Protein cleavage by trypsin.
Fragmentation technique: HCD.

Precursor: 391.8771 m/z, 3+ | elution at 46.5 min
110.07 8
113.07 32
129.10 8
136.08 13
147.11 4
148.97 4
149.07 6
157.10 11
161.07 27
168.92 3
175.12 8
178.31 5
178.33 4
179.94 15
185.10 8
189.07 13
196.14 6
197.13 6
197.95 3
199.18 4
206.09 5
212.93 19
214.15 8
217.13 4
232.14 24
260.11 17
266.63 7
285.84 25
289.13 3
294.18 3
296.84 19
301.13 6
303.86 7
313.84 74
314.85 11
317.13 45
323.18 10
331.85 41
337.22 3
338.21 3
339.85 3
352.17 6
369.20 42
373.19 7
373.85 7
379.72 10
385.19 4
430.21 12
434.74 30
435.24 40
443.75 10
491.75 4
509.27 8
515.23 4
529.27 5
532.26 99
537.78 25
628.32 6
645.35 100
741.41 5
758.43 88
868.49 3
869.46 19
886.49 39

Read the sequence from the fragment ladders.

For the precursor at m/z 391.8771 in charge state 3+, the neutral mass is 1172.609 Da.

For the y series, read from the C-terminus and start from water plus a proton (19.018):
y1 175.12: +156.10 = R
y2 232.14: +57.02 = G
y3 369.20: +137.06 = H
y4 532.26: +163.06 = Y
y5 645.35: +113.09 = L/I
y6 758.43: +113.08 = L/I
y7 886.49: +128.06 = Q
From the last y ion up to MH+: 287.13 = a gap (could be M + R, or T + W, in either order)

Reading, N- to C-terminus: (287.13 Da)QLLYHGR (unresolved stretches are given as masses). L is written for L/I.

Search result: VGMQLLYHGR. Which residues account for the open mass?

- VGM: calculated 287.130, observed 287.13
The whole peptide comes to 1172.612 Da, against 1172.609 measured.

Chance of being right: 99%
Peak annotations:
  110.07 immonium H
  129.10 a2
  136.08 immonium Y
  157.10 b2
  161.07 int(GM-CO)
  175.12 y1
  185.10 y3^2
  189.07 int(GM)
  232.14 y2
  260.11 int(MQ)
  266.63 y4^2
  301.13 int(YH)
  317.13 int(GMQ)
  323.18 y5^2
  339.85 y8^3
  352.17 y3-NH3
  369.20 y3
  373.19 int(MQL)
  379.72 y6^2
  430.21 int(GMQL)
  435.24 y7-NH3^2
  443.75 y7^2
  509.27 y8^2
  515.23 y4-NH3
  529.27 y9-NH3^2
  532.26 y4
  537.78 y9^2
  628.32 y5-NH3
  645.35 y5
  741.41 y6-NH3
  758.43 y6
  869.46 y7-NH3
  886.49 y7